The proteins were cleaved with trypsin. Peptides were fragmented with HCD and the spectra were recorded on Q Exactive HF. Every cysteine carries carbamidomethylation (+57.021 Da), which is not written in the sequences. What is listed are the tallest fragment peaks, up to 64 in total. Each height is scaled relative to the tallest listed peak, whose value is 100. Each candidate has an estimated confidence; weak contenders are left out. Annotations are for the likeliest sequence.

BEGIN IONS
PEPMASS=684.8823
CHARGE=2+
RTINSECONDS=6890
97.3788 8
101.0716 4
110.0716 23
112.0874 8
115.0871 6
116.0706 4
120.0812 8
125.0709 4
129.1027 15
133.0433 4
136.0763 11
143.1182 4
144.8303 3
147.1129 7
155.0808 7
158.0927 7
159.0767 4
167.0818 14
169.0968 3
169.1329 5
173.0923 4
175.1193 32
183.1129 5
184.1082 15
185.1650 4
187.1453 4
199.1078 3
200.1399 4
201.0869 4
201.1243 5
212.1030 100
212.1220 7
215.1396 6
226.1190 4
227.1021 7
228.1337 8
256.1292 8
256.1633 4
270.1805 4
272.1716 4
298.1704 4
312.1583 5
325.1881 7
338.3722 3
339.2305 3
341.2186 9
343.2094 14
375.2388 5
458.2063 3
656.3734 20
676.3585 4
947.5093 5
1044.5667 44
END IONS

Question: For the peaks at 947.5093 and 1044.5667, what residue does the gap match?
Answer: A gap of 97.0574 fits proline (P), residue mass 97.0528.

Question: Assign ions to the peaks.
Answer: y1 +R 175.12, y3 +SL 375.24, y6 +TAE 676.36, y9 +GTL 947.51, y10 +P 1044.57, b2 +PN 212.10, b3 +I 325.19, y1-NH3 158.09, a2 184.11, int(PG) 155.08, int(GT) 159.08, int(TA) 173.09, int(SL-H2O) 183.11, int(TL-CO) 187.15, int(NI-CO) 200.14, int(AE) 201.09, int(SL) 201.12, int(TL) 215.14, int(NI) 228.13, int(PGT) 256.13, immonium R-NH3 112.09

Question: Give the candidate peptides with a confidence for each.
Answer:
1. PNIPGTLTAESLR, probability 0.99